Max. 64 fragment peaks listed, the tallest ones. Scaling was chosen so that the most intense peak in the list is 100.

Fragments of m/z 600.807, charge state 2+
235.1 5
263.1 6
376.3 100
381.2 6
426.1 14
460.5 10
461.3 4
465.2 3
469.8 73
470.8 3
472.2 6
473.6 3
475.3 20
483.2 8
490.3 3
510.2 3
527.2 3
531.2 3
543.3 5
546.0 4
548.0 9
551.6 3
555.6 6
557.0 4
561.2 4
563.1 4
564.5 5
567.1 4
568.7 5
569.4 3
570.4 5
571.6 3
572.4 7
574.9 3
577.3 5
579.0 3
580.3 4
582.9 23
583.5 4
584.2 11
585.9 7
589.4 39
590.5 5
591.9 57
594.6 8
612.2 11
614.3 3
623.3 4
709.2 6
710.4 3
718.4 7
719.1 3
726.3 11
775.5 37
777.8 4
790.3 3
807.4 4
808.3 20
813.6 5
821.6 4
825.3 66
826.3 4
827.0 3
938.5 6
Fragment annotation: y1 +K(tmt) 376.3, y2 +V 475.3, y3 +N 589.4, y4 +E 718.4, y5 +G 775.5, y6 +Y 938.5, y6 2+ 469.8, b2 +DF 263.1, b3 +Y 426.1, b4 +G 483.2, b5 +E 612.2, b6 +N 726.3, b7 +V 825.3, y3-NH3 572.4, b4-H2O 465.2, b6-NH3 709.2, b7-H2O 807.4, b7-NH3 808.3, a2 235.1, a5 584.2, precursor-H2O 2+ 591.9, y3 isotope 590.5, b6-NH3 isotope 710.4, b7 isotope 826.3
Proposed peptides:
* DFYGENVK(tmt) | near certain, 99%
Elemental formula: C52[13C]4H82N11[15N]O17
Share of listed intensity explained: 73%
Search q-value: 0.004
Order not fixed by the main ion series: D1-F2

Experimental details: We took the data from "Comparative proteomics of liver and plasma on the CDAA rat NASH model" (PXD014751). The biological material was derived from Rattus norvegicus. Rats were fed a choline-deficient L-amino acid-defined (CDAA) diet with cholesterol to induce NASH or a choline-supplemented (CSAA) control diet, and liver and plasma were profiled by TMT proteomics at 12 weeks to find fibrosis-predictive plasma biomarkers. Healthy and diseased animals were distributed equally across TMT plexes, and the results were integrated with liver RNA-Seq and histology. Experimental condition: strain: Han Wistar (RjHan:WI); time: 12 weeks on diet; diet: CDAA and CSAA animals mixed in one TMT plex. The sample was digested using trypsin. The measurements used Orbitrap Fusion Lumos as the mass spectrometer and CID for fragmentation. Fragment tolerance: 0.5 m/z.